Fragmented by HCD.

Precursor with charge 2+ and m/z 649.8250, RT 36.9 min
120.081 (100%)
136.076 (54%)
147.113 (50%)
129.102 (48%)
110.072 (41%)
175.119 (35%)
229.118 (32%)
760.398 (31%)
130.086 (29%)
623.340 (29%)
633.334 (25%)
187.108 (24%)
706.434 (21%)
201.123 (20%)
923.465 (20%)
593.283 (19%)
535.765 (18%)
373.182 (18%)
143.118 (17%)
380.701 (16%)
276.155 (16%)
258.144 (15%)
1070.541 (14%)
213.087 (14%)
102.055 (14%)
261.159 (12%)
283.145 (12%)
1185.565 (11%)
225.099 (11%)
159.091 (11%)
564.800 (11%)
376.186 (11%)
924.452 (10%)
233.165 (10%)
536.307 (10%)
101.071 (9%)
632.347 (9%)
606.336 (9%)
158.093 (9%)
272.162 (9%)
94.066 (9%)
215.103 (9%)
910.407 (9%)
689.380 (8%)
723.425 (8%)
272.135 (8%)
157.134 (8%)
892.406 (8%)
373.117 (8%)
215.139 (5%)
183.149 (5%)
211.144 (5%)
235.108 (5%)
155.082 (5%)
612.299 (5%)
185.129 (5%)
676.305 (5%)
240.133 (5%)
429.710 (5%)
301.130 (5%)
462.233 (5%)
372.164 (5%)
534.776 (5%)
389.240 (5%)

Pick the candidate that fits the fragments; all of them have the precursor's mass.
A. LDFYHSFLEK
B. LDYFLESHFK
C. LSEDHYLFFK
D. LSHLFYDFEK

A, namely LDFYHSFLEK. Matched b and y ions stand at 17 for A, 8 for B, 5 for C and 5 for D.

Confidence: confident
Peak assignments: 120.081 Imm-F; 136.076 Imm-Y; 147.113 y1; 129.102 y1-H2O; 110.072 Imm-H; 229.118 b2; 760.398 y6; 130.086 y1-NH3; 623.340 y5; 201.123 a2; 923.465 y7; 593.283 y9 2+; 535.765 y8 2+; 380.701 y6 2+; 276.155 y2; 258.144 y2-H2O; 1070.541 y8; 102.055 Imm-E; 261.159 internal FL; 1185.565 y9; 225.099 internal HS; 376.186 b3; 233.165 internal FL-CO; 536.307 y4; 910.407 b7; 892.406 b7-H2O; 235.108 internal SF; 676.305 b5; 301.130 internal YH; 462.233 y7 2+; 372.164 internal HSF; 389.240 y3